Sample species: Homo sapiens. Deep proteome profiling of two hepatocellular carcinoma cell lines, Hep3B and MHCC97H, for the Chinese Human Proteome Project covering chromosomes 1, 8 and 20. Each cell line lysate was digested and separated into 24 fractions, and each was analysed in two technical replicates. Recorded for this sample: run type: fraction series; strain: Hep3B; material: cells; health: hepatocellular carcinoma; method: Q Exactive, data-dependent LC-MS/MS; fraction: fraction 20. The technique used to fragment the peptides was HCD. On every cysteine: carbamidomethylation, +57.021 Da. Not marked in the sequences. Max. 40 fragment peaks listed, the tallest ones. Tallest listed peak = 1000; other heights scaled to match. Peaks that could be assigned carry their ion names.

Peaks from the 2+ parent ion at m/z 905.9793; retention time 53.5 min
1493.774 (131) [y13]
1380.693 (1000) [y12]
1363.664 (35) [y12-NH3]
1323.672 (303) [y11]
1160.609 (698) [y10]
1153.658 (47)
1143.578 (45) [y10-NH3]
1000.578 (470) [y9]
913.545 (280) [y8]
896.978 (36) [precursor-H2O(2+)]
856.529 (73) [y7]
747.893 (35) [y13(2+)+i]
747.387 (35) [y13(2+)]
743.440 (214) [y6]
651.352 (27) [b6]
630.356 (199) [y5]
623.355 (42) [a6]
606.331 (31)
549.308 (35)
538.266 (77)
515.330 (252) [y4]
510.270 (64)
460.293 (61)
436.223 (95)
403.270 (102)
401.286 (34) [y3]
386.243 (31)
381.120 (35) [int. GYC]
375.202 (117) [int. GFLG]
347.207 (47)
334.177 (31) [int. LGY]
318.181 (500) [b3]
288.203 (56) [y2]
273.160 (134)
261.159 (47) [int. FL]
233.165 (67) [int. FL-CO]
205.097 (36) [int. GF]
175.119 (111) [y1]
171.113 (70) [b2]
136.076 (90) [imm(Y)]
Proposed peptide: IGFLGYCSGLIDNLIR [0.99]
PTMs: only the fixed ones
Calculated mass: 1809.9447 Da
Error: -0.4 ppm
Neutral mass: 1809.944 Da